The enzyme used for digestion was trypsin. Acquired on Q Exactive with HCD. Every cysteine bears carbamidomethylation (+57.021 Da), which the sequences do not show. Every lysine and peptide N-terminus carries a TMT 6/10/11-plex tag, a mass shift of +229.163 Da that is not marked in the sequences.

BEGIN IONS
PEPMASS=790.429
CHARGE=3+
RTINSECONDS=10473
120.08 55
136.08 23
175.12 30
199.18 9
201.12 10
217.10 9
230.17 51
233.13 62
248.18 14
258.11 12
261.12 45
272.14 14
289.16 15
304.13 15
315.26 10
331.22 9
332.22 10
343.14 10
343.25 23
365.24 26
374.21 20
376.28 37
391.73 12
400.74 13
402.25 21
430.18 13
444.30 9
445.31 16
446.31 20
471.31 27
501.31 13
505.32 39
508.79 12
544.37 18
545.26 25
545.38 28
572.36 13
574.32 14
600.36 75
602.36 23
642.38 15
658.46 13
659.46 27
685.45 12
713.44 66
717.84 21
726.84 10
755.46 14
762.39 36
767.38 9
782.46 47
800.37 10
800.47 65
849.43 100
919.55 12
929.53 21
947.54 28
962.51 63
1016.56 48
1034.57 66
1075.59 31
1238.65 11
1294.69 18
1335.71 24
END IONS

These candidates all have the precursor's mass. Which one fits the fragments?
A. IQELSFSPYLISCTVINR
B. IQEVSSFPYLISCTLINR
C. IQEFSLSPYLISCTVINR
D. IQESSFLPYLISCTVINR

A, sequence IQELSFSPYLISCTVINR. b and y ions matched to peaks: 19 for A, 6 for B, 17 for C and 16 for D.

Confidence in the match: 0.99
Fragment matches: {"y1": 175.12, "y2": 289.16, "y3": 402.25, "y4": 501.31, "y5": 602.36, "y6": 762.39, "y7": 849.43, "y8": 962.51, "y9": 1075.59, "y10": 1238.65, "y11": 1335.71, "b1": 343.25, "b2": 471.31, "b3": 600.36, "b4": 713.44, "b5": 800.47, "b6": 947.54, "b7": 1034.57, "b9": 1294.69, "y2-NH3": 272.14, "b5-H2O": 782.46, "b6-H2O": 929.53, "b7-H2O": 1016.56, "a1": 315.26, "a3": 572.36, "a4": 685.45, "a6": 919.55, "internal LS": 201.12, "internal PY-CO": 233.13, "internal QE": 258.11, "internal PY": 261.12, "internal PYL": 374.21, "internal PYLIS": 574.32, "immonium F": 120.08, "immonium Y": 136.08, "whole tag": 230.17}